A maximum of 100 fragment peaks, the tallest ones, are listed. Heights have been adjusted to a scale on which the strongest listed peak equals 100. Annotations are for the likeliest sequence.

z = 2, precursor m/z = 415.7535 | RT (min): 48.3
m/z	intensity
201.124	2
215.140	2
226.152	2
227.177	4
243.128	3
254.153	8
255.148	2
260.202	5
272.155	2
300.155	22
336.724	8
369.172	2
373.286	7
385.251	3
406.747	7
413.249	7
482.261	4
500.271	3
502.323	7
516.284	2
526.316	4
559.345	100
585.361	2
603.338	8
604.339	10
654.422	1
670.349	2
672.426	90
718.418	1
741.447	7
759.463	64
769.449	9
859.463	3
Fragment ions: y2 +IK 260.202, y3 +L 373.286, y4 +E 502.323, y5 +G 559.345, y6 +L 672.426, y6++ 336.724, y7 +S 759.463, y6-H2O 654.422, y7-H2O 741.447, b3-H2O 254.153, parent-H2O++ 406.747, internal SL 201.124, internal LI 227.177, internal LGE 300.155
Shortlist:
1) ASLGELIK, almost certain
Chemical formula: C37H67N9O12 | Calculated mass: 829.4909 Da | Error: +1.8 ppm | Explained intensity: 82% | Observed mass: 829.492 Da | Residues the ladder does not order: I7-K8

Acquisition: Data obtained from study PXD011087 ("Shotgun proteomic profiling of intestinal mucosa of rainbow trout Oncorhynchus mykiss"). Species sampled: Oncorhynchus mykiss. The sample: material: posterior intestinal mucosa; treatment: Yersinia ruckeri biotype 1 (CSF007-82) bath exposure; time: 3 days post exposure; extract: FASP tryptic digest. Proteolysis: trypsin. The experiment used TripleTOF 5600 as its mass spectrometer.